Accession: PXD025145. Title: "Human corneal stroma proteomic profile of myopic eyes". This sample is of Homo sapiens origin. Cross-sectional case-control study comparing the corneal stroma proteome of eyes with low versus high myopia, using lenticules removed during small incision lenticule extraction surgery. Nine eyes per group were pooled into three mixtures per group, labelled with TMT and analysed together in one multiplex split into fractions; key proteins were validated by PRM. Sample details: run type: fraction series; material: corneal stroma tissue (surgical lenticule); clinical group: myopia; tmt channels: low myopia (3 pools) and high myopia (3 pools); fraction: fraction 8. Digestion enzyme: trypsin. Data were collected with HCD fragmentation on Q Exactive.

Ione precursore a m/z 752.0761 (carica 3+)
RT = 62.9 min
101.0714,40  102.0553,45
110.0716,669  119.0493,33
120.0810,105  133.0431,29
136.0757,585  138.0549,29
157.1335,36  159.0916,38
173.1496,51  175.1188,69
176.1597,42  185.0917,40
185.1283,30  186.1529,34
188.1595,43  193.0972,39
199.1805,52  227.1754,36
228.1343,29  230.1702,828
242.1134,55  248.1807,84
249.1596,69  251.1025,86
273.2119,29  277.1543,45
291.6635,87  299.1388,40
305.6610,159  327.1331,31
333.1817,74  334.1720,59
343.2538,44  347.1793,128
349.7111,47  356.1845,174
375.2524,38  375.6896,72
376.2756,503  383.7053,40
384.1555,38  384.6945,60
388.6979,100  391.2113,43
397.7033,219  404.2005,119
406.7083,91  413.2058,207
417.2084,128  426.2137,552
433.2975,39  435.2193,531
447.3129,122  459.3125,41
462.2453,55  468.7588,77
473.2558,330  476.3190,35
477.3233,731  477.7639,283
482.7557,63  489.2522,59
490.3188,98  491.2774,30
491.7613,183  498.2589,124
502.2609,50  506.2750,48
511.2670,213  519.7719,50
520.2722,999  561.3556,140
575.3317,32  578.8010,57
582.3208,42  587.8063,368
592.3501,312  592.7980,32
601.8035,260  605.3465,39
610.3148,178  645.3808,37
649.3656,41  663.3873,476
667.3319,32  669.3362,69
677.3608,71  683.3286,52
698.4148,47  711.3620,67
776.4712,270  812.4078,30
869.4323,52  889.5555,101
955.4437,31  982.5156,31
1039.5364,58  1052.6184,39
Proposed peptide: (+229.16)-AGDHTTGLGYYLLAN(+0.98)TK(+229.16), 0.99
PTMs: a TMT 6/10/11-plex tag on the N-terminus, deamidation on N15 and a TMT 6/10/11-plex tag on K17
Calculated monoisotopic mass: 2253.2047 Da
Precursor mass error: +0.8 ppm
Backbone bonds with an ion: 14 of 16
Source protein: MAM domain-containing protein 2 (MAMDC2, Q7Z304)
Protein positions: 372-388
Measured neutral mass: 2253.206 Da
Residues whose order the peaks leave open: A1-D3
Fragment matches: imm. H 110.0716 | imm. Y 136.0757 | internal-LA-CO 157.1335 | internal-LA 185.1283 | internal-LL-CO 199.1805 | internal-LL 227.1754 | internal-GLG 228.1343 | whole tag 230.1702 | internal-YL-CO 249.1596 | a1 273.2119 | internal-YL 277.1543 | internal-YY-CO 299.1388 | b4++ 305.6610 | internal-YY 327.1331 | b5-H2O++ 347.1793 | b5++ 356.1845 | y1 376.2756 | internal-GYY 384.1555 | b6-H2O++ 397.7033 | b6++ 406.7083 | b7-H2O++ 426.2137 | b7++ 435.2193 | y2-H2O 459.3125 | b3 473.2558 | y2 477.3233 | b8-H2O++ 482.7557 | b8++ 491.7613 | b9-H2O++ 511.2670 | b9++ 520.2722 | a4 582.3208 | y3 592.3501 | b10-H2O++ 592.7980 | b10++ 601.8035 | b4 610.3148 | y4-H2O 645.3808 | y4 663.3873 | b11++ 683.3286 | b5 711.3620 | y5 776.4712 | b6 812.4078 | b7 869.4323 | y6 889.5555 | b8 982.5156 | b9 1039.5364 | y7 1052.6184